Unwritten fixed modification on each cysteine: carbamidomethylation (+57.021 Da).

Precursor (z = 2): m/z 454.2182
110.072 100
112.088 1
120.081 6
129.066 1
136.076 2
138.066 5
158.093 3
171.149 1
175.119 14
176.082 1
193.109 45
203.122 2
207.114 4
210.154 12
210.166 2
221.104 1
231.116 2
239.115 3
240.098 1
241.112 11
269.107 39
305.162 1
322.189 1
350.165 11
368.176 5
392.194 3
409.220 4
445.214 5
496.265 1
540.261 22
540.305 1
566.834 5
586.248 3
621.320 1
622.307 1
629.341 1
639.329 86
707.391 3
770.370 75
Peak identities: y1 (175.119) | y2 (322.189) | y3 (409.220) | y4 (540.261) | y5 (639.329) | y6 (770.370) | b2 (269.107) | b3 (368.176) | b5 (586.248) | y1-NH3 (158.093) | y2-NH3 (305.162) | y3-NH3 (392.194) | y5-H2O (621.320) | y5-NH3 (622.307) | b3-H2O (350.165) | a2 (241.112) | p-H2O 2+ (445.214) | internal MV-CO (203.122) | internal MV (231.116) | H immonium (110.072) | R-NH3 immonium (112.088) | F immonium (120.081)
Ranking:
1) HMVMSFR (99%)
Modified residues: none
Theoretical neutral mass: 906.4204 Da
Precursor mass error: +1.6 ppm
Intensity explained: 81%
Protein's organism: Homo sapiens
Neutral mass: 906.422 Da
Stretches of unproven order: none

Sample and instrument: The sample material stems from Homo sapiens. Sample conditions: strain: U2OS; material: cells; method: Q Exactive HF; fraction: F6. Enzyme: trypsin. Precursors were fragmented using HCD.